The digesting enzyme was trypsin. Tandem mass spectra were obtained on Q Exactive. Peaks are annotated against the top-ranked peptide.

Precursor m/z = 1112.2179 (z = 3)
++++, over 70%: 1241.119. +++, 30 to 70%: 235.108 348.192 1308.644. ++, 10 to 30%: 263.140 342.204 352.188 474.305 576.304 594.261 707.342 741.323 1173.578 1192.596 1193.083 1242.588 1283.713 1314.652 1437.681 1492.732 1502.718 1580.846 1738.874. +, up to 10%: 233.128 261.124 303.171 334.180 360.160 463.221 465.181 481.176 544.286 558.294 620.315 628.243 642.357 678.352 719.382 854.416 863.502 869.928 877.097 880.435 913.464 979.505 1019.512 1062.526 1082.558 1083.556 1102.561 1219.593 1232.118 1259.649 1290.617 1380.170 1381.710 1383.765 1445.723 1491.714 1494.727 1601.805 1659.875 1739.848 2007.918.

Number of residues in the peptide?
A total of 31 residues.

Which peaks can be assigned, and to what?
1241.119 (y24(2+)); 235.108 (b2); 348.192 (b3); 1308.644 (y12); 1314.652 (y25(2+)); 1502.718 (y14); 474.305 (y4); 576.304 (b5); 1437.681 (y27(2+)); 342.204 (ILD internal); 707.342 (b6); 1738.874 (y16); 1192.596 (y23(2+)); 1380.170 (y26(2+)); 1445.723 (y13); 1102.561 (y22-17(2+)); 1601.805 (y15); 1232.118 (y24-18(2+)); 360.160 (LDM internal); 1062.526 (b20(2+)); 1082.558 (y10); 558.294 (b5-18); 233.128 (PY-28 internal); 854.416 (b7); 869.928 (y16(2+)); 261.124 (PY internal); 1290.617 (y12-18)

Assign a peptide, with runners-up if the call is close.
AYILDMFPYPSGAGLHVGHPEGYTATDIVSR
P(correct): 90%

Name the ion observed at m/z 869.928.
m/z 869.928 corresponds to y16(2+), i.e. the last 16 residues (HVGHPEGYTATDIVSR), charge 2+.

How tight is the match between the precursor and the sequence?
We calculate m/z 1112.2116, so the error is +5.7 ppm.

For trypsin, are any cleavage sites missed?
None present.

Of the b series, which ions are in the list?
b2, b3, b5, b6, b7 and b20.